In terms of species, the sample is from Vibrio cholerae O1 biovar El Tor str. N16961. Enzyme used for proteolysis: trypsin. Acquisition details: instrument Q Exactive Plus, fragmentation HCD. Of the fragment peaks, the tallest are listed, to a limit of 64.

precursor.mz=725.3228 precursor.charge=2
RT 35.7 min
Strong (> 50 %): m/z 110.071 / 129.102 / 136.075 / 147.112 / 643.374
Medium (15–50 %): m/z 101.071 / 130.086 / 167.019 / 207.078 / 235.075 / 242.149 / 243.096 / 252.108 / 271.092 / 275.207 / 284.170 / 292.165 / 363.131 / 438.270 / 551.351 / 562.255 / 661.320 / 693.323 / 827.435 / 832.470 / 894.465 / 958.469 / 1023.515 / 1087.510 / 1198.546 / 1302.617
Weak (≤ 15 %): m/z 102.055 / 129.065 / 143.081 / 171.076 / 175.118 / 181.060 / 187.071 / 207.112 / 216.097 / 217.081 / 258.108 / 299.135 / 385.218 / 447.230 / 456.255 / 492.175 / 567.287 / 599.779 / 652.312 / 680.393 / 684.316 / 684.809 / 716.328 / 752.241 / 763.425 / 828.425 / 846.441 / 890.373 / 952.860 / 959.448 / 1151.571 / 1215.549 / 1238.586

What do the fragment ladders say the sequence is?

For the precursor at m/z 725.3228 in charge state 2+, the neutral mass is 1448.631 Da.

Beginning at water plus a proton (19.018), read the y ions from the C-terminus:
y1 147.112: +128.094 = K
y2 275.207: +128.095 = K
y3 438.270: +163.063 = Y
y4 551.351: +113.081 = L/I
y5 680.393: +129.042 = E
y6 827.435: +147.042 = M(+15.99)
y7 958.469: +131.034 = M
y8 1087.510: +129.041 = E
y10 1302.617: +215.107 = a gap consistent with K + S, or N + T, or Q + S
Intact peptide (MH+) less the final y ion: 147.02 = M(+15.99)

Start at 1.007 (a proton) and follow the b series from the N-terminus:
b2 235.075: +234.068 = a gap consistent with C + M, or M(+15.99) + S
b3 363.131: +128.056 = Q
b4 492.175: +129.044 = E

The complement of y 1302.617 lies 87.05 from b 235.075: S

The peptide assignment is M[Oxidation]SQEMM[Oxidation]ELYKK, for which the calculated mass is 1448.635 Da. The masses do not tell L from I, so that choice is not read from the ladders.

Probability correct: 95%
Annotated peaks:
101.071 → Imm-Q
102.055 → Imm-E
129.102 → y1-H2O
130.086 → y1-NH3
136.075 → Imm-Y
147.112 → y1
171.076 → b2-CH4SO
207.078 → a2
235.075 → b2
275.207 → y2
299.135 → b3-CH4SO
363.131 → b3
438.270 → y3
492.175 → b4
551.351 → y4
599.779 → y9-NH3++
680.393 → y5
693.323 → p-CH4SO++
752.241 → b6-H2O
827.435 → y6
958.469 → y7
1023.515 → y8-CH4SO
1087.510 → y8
1151.571 → y9-CH4SO
1198.546 → y9-NH3
1302.617 → y10